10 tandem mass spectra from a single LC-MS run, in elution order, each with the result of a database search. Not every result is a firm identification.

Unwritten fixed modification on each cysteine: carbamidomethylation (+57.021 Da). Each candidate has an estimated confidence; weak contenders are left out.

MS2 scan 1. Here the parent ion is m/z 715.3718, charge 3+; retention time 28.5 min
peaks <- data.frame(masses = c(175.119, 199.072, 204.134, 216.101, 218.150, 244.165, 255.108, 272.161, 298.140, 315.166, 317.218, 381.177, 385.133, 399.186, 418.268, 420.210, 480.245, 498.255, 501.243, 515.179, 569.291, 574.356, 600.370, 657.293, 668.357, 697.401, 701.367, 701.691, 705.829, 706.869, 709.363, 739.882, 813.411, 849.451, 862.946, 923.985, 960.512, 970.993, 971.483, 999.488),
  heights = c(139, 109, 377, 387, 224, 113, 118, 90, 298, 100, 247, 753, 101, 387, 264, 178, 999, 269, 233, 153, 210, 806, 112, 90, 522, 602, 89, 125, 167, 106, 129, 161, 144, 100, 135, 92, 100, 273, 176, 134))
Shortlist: not identified

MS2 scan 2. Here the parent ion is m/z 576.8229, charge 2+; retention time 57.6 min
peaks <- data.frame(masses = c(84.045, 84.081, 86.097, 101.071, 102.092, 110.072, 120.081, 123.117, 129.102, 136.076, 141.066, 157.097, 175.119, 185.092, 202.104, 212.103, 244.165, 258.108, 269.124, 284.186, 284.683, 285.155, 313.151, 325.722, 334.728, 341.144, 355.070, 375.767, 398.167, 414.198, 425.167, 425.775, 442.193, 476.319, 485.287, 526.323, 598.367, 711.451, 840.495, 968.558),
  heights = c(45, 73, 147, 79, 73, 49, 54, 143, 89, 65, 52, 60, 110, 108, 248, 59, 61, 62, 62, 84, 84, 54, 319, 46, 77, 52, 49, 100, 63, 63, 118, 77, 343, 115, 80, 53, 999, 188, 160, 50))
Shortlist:
#1 [Delta:H(2)C(2)]-TGQEIPVNLR (prob. 85%)
Assigned peaks: 598.367 -> y5; 442.193 -> b4; 313.151 -> b3; 711.451 -> y6; 840.495 -> y7; 86.097 -> immonium L/I; 425.167 -> b4-17; 175.119 -> y1; 185.092 -> b2; 101.071 -> immonium Q; 414.198 -> a4; 258.108 -> internal-QE; 157.097 -> a2; 285.155 -> a3; 968.558 -> y8; 84.045 -> immonium E-18

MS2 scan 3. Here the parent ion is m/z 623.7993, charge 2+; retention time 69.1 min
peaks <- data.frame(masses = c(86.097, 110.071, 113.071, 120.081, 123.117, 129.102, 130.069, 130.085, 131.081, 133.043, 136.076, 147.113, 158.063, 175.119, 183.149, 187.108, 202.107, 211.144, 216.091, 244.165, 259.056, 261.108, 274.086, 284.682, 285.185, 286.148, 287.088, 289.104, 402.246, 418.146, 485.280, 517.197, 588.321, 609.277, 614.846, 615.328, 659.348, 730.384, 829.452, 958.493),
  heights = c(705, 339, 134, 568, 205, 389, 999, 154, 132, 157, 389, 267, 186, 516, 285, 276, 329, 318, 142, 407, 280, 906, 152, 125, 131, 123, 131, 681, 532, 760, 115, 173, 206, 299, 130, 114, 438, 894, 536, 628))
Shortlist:
#1 [Delta:H(2)C(2)]-MMEVAAADVQR (prob. 85%)
Assigned peaks: 130.069 -> a1; 261.108 -> a2; 730.384 -> y7; 418.146 -> b3; 289.104 -> b2; 958.493 -> y9; 829.452 -> y8; 402.246 -> y3; 175.119 -> y1; 659.348 -> y6; 158.063 -> b1; 286.148 -> y2-17

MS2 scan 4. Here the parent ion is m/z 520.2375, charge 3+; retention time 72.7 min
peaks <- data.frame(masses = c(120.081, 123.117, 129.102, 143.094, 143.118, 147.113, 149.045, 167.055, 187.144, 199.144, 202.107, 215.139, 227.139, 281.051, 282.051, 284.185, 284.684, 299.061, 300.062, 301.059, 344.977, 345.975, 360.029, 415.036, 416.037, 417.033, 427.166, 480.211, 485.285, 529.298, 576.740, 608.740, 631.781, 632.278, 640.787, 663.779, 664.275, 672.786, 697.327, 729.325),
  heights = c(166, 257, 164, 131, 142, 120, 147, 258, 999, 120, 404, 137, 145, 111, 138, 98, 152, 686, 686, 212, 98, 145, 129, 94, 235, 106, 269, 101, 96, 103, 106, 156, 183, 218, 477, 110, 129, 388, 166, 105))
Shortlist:
#1 TLNDELEIIEGM[Oxidation]K and a calcium ion in place of two protons (+37.947 Da), position not fixed by the fragments (prob. 40%)
Assigned peaks: 187.144 -> a2; 640.787 -> y11-64(2+); 672.786 -> y11(2+); 697.327 -> y12-64(2+); 129.102 -> y1-18; 215.139 -> b2; 664.275 -> y11-17(2+); 147.113 -> y1; 663.779 -> y11-18(2+); 729.325 -> y12(2+); 529.298 -> y5-64; 480.211 -> y4

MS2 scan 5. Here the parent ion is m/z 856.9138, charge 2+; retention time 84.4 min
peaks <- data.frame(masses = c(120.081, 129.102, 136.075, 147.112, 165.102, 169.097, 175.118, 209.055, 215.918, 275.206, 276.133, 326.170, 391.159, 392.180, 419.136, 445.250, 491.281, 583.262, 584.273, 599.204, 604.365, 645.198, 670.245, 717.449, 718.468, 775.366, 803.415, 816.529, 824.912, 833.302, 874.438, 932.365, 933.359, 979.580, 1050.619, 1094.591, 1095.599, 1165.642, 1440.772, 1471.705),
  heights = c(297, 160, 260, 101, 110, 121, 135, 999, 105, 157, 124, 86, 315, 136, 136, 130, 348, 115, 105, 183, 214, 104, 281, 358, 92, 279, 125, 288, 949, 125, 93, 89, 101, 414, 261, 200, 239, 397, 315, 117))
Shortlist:
#1 CEFQ[Ammonia-loss]DAYVLLSEKK (prob. 70%)
Assigned peaks: 979.580 -> y8; 1165.642 -> y10; 717.449 -> y6; 491.281 -> y4; 120.081 -> immonium F; 1050.619 -> y9; 136.075 -> immonium Y; 604.365 -> y5; 129.102 -> y1-18; 275.206 -> y2; 419.136 -> b3-18; 645.198 -> b5-18; 147.112 -> y1

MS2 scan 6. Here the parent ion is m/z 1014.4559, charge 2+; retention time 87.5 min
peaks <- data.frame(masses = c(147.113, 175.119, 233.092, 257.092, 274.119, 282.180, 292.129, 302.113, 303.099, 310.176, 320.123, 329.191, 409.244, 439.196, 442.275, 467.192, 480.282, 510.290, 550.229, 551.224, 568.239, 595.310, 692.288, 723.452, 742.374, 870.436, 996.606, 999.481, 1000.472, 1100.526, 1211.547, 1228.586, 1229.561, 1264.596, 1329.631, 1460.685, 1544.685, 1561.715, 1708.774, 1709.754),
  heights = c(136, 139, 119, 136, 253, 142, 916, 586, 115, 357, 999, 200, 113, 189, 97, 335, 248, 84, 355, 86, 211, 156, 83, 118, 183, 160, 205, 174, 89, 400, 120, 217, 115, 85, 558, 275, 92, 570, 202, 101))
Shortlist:
#1 [Acetyl]-NYFTMTQTEQFDAVYK (prob. 75%)
Assigned peaks: 320.123 -> b2; 292.129 -> a2; 302.113 -> b2-18; 1561.715 -> y13; 1329.631 -> y11; 1100.526 -> y9; 310.176 -> y2; 550.229 -> b4-18; 467.192 -> b3; 1460.685 -> y12; 480.282 -> y4; 1228.586 -> y10; 568.239 -> b4; 1708.774 -> y14; 439.196 -> a3; 742.374 -> y6; 999.481 -> y8; 870.436 -> y7; 595.310 -> y5; 147.113 -> y1; 1211.547 -> y10-17; 303.099 -> b2-17; 409.244 -> y3; 1544.685 -> y13-17

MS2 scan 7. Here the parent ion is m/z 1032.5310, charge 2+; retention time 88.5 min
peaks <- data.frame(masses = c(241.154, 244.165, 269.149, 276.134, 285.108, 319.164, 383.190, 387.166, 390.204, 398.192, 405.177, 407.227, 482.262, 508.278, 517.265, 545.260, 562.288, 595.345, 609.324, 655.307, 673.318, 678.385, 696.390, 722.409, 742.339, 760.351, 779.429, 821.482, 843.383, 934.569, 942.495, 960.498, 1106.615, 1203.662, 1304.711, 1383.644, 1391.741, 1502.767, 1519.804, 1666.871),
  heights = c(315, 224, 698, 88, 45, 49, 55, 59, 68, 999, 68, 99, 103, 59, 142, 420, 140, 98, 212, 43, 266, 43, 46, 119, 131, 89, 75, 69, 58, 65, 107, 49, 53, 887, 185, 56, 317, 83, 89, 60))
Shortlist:
#1 [Delta:H(2)C(2)]-IEEFQSTPGDIVITTYPK (prob. 90%)
Assigned peaks: 398.192 -> b3; 1203.662 -> y11; 269.149 -> b2; 545.260 -> b4; 1391.741 -> y13; 241.154 -> a2; 673.318 -> b5; 244.165 -> y2; 609.324 -> y5; 1304.711 -> y12; 517.265 -> a4; 742.339 -> b6-18; 722.409 -> y6; 482.262 -> internal-PGDIV; 407.227 -> y3; 595.345 -> internal-PGDIVI; 1519.804 -> y14; 760.351 -> b6; 276.134 -> internal-FQ; 1502.767 -> y14-17; 821.482 -> y7; 405.177 -> internal-EFQ; 390.204 -> y3-17; 934.569 -> y8; 1666.871 -> y15; 387.166 -> internal-EFQ-18; 508.278 -> y4; 843.383 -> b7-18; 383.190 -> internal-PGDI; 1106.615 -> y10; 655.307 -> b5-18

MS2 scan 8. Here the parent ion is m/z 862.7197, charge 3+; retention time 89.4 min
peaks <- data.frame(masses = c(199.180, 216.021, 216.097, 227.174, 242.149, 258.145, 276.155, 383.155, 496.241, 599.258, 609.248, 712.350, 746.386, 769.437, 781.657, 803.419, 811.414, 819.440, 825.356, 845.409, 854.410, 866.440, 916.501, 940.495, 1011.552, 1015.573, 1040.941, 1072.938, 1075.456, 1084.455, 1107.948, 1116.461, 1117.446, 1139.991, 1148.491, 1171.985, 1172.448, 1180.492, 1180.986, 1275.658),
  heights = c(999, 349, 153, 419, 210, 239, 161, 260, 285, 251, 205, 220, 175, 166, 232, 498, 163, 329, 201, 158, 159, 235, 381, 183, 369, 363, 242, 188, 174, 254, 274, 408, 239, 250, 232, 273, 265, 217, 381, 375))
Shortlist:
#1 ILQSSSEVGYDAM[Oxidation]LGDFVNMVEK + a calcium ion in place of two protons (+37.947 Da) (site open) (prob. 40%)
Assigned peaks: 199.180 -> a2; 227.174 -> b2; 1116.461 -> y20(2+); 1180.986 -> y21(2+) iso1; 1107.948 -> y20-17(2+); 1171.985 -> y21-17(2+); 1084.455 -> y20-64(2+); 1040.941 -> y19-64(2+); 258.145 -> y2-18; 866.440 -> y7; 1148.491 -> y21-64(2+); 1180.492 -> y21(2+); 1072.938 -> y19(2+); 276.155 -> y2

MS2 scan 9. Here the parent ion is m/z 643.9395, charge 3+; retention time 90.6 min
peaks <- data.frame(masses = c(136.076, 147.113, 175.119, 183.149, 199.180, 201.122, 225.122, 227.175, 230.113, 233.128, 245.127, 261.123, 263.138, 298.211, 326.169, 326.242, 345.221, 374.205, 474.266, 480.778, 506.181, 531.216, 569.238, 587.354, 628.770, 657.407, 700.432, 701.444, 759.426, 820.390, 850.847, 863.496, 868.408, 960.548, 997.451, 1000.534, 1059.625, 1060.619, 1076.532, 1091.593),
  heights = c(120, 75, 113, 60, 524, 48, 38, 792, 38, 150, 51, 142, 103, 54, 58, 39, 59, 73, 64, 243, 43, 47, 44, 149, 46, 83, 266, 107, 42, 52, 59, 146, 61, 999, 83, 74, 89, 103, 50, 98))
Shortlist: no confident match

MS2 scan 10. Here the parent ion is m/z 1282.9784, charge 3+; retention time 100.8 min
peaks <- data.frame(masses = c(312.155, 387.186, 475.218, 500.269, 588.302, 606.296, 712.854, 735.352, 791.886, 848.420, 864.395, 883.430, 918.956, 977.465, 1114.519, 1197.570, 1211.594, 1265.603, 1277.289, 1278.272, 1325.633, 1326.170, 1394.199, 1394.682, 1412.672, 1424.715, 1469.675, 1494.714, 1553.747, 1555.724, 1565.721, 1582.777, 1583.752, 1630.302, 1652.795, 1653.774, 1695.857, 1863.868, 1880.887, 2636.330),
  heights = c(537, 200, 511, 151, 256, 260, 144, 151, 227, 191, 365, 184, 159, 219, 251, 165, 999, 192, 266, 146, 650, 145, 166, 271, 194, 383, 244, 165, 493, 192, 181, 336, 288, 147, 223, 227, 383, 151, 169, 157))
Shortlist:
#1 [Delta:H(2)C(2)]-EGVYITEEIHNTGLLSALDLVEVNPHLATSEEEAK (prob. 90%)
Assigned peaks: 1211.594 -> y11; 1325.633 -> y12; 312.155 -> b3; 475.218 -> b4; 1553.747 -> y14; 1424.715 -> y13; 1695.857 -> b15; 864.395 -> y8; 1582.777 -> b14; 1394.682 -> b12-18; 1277.289 -> precursor-17(3+); 606.296 -> y11(2+); 588.302 -> b5; 1114.519 -> y10; 1469.675 -> b13; 791.886 -> b14(2+); 1652.795 -> y15; 977.465 -> y9; 387.186 -> internal-SALD; 1412.672 -> b12; 848.420 -> b15(2+); 883.430 -> b16-17(2+); 1565.721 -> b14-17; 1880.887 -> y17; 1394.199 -> y26(2+); 1197.570 -> b10; 918.956 -> b17-17(2+); 2636.330 -> b24; 735.352 -> b13(2+); 1863.868 -> y17-17; 1630.302 -> y30(2+); 712.854 -> y13(2+)

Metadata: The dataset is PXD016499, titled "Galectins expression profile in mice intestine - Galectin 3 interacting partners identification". Source organism: Mus musculus. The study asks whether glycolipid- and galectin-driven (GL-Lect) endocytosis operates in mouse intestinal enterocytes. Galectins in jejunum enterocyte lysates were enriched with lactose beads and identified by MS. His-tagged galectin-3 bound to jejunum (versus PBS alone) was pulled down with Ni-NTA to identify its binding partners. Sample details: strain: C57BL/6; material: jejunum enterocytes. The protease here was trypsin. How were the ions fragmented? By HCD.